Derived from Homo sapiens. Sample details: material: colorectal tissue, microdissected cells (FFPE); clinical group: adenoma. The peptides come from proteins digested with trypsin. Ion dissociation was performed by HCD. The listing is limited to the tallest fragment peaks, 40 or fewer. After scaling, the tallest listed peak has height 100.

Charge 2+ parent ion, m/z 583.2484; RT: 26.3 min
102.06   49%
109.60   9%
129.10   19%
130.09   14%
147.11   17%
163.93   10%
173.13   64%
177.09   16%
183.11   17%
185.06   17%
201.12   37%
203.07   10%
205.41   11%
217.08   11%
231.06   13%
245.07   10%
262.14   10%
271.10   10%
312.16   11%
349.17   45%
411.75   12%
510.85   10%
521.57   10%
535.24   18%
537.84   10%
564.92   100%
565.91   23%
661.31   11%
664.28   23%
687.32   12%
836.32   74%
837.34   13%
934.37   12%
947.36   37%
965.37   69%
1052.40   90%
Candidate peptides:
- LSEGDEGESDK (0.99)
Chemical formula: C45H72N12O24; Mass error: +3.4 ppm; Backbone bonds with an ion: 8 of 10; Protein: Folliculin-interacting protein 2 (FNIP2, Q9P278); Location: 783-793; Precursor neutral mass: 1164.482 Da; Order taken from the database: G4-D5, G7-E8
Assignments: {"E immonium": 102.06, "y1-H2O": 129.10, "y1-NH3": 130.09, "y1": 147.11, "a2": 173.13, "b2-H2O": 183.11, "internal SD-H2O": 185.06, "b2": 201.12, "internal SD": 203.07, "internal SE": 217.08, "internal DE": 245.07, "y2": 262.14, "b3-H2O": 312.16, "y3": 349.17, "y5": 535.24, "y6": 664.28, "y8": 836.32, "y9-H2O": 947.36, "y9": 965.37, "y10": 1052.40}